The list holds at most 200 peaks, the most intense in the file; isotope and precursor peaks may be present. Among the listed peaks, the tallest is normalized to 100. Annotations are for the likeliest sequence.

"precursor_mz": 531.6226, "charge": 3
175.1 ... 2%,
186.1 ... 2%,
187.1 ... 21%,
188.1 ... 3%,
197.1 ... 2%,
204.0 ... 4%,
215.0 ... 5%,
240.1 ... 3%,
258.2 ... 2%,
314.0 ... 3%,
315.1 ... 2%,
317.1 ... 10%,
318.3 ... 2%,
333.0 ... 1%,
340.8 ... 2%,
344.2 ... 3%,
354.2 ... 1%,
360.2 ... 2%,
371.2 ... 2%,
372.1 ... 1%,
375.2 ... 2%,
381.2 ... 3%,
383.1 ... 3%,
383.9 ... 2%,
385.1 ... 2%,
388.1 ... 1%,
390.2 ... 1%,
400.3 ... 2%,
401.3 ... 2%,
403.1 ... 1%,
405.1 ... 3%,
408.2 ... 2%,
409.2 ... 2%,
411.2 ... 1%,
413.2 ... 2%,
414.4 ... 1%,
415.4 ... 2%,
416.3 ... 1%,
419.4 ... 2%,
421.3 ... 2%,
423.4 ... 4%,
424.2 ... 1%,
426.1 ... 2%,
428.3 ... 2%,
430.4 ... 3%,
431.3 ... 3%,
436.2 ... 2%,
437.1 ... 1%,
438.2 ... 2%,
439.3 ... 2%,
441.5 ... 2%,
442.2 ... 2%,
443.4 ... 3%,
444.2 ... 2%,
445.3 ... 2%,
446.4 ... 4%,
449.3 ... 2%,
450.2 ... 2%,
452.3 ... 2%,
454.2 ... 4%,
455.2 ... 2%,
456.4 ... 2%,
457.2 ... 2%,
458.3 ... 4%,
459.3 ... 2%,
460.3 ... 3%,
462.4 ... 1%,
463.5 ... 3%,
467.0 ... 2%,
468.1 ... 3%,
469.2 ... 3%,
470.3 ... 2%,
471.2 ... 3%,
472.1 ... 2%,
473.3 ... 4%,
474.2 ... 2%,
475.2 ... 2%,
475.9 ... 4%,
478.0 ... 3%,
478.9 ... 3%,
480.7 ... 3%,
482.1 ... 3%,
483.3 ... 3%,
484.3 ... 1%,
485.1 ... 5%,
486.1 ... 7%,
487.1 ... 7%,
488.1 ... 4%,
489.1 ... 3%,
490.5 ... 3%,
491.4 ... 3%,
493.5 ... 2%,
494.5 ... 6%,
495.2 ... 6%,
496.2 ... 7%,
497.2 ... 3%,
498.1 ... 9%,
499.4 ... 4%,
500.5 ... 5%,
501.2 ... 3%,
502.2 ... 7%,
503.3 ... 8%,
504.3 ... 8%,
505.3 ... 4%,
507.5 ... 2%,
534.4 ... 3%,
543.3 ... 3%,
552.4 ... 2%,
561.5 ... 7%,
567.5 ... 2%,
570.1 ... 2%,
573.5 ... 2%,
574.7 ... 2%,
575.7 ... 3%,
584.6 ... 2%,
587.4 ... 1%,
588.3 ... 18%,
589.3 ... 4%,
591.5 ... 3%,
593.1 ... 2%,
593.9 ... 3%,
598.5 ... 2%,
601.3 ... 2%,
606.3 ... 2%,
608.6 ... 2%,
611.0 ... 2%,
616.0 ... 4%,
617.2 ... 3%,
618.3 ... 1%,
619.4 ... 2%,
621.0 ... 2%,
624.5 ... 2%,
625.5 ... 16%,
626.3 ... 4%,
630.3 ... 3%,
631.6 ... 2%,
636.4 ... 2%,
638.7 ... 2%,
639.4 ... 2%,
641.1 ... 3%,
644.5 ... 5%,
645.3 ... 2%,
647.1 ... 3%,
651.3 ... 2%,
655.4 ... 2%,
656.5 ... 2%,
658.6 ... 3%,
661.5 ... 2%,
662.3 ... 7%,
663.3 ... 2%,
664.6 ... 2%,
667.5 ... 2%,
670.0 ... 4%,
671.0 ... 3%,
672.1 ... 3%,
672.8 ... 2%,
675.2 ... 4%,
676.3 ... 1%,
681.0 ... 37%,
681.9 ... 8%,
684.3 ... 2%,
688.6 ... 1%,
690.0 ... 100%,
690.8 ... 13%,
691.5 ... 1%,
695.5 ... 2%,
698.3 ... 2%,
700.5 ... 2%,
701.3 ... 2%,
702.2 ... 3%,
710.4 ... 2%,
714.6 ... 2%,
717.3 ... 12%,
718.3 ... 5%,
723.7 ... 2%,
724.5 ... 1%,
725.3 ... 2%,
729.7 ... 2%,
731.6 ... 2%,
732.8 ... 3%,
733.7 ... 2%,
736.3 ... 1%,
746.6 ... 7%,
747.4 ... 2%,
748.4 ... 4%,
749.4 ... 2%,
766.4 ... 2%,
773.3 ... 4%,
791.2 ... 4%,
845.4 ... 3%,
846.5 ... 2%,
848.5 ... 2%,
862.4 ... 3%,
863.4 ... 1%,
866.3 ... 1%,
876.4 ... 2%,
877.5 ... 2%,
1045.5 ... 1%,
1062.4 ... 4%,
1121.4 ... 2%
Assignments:
- 204.0: y2 +GK
- 317.1: y3 +I
- 588.3: y6 +AAE
- 717.3: y7 +E
- 845.4: y8 +K
- 625.5: y11^2 +KFE
- 690.0: y12^2 +E
- 498.1: y13^3 +I
- 344.2: b3 +TIE
- 748.4: b6 +KFE
- 876.4: b7 +K
- 503.3: b8^2 +E
- 681.0: y12-H2O^2
- 187.1: a2 or y2-NH3
- 589.3: y6+i
- 718.3: y7+i
- 749.4: b6+i
- 846.5: y8+i
Peptide candidates:
1) TIEKFEKEAAEIGK (high, 99%)
Molecular formula: C71H117N17O24
Error: +0.1 ppm
Bonds covered: 8 of 13
Protein: Elongation factor 1-alpha (Ef-1-alpha) (TCDM_04654, V5DGZ5)
Taxon: Trypanosoma cruzi
Order not shown by the fragments: K4-E6, A9-E11, G13-K14

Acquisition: The material is from Trypanosoma cruzi Dm28c. Conditions of this sample: strain: Dm28c; genotype: wild type. The peptides come from proteins digested with trypsin. Instrument = LTQ Orbitrap XL ETD. Fragments were measured at unit resolution, so match them within 0.5 m/z.